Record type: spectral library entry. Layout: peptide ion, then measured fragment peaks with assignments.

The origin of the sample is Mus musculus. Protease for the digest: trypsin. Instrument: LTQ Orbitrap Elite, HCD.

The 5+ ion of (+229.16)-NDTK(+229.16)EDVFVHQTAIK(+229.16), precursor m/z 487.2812
-----
mz:101.071 int:5 = imm Q
mz:102.055 int:8 = imm E
mz:110.071 int:74 = imm H
mz:120.081 int:27 = imm F
mz:155.093 int:8
mz:166.062 int:5
mz:175.120 int:3
mz:187.108 int:5 = int. DV-CO
mz:199.072 int:3
mz:209.140 int:3 = int. VH-CO
mz:215.104 int:3 = int. DV
mz:219.150 int:3
mz:227.066 int:4 = int. ED-H2O
mz:230.171 int:65 = cleaved tag
mz:237.136 int:7 = int. VH
mz:245.077 int:4 = int. ED
mz:248.181 int:9
mz:249.099 int:3
mz:249.132 int:7
mz:257.172 int:3
mz:263.129 int:4
mz:266.126 int:12 = int. HQ
mz:271.643 int:6
mz:330.271 int:11
mz:344.214 int:18 = b1
mz:349.162 int:4
mz:375.272 int:4
mz:376.277 int:100 = y1
mz:384.203 int:8 = int. FVH
mz:386.258 int:3
mz:402.732 int:6
mz:445.281 int:11
mz:446.269 int:3
mz:459.238 int:15 = b2
mz:459.288 int:20
mz:459.779 int:15
mz:463.786 int:7 = y6^2
mz:489.361 int:30 = y2
mz:509.805 int:5
mz:513.337 int:4
mz:523.800 int:7 = b5^2
mz:545.323 int:4
mz:548.972 int:3
mz:554.644 int:3
mz:560.398 int:7 = y3
mz:572.307 int:4 = b6-H2O^2
mz:578.307 int:3
mz:580.806 int:5
mz:581.313 int:55 = b6^2
mz:602.336 int:5 = int. K(+229.16)ED
mz:618.995 int:3
mz:630.847 int:18 = b7^2
mz:661.447 int:12 = y4
mz:690.382 int:5
mz:690.884 int:6
mz:695.373 int:4 = b8-H2O^2
mz:704.381 int:26 = b8^2
mz:704.883 int:27 = b8^2+i
mz:739.921 int:3
mz:744.913 int:3 = b9-H2O^2
mz:753.915 int:21 = b9^2
mz:789.506 int:10 = y5
mz:926.567 int:3 = y6
mz:1006.497 int:4
-----
Certainty: near certain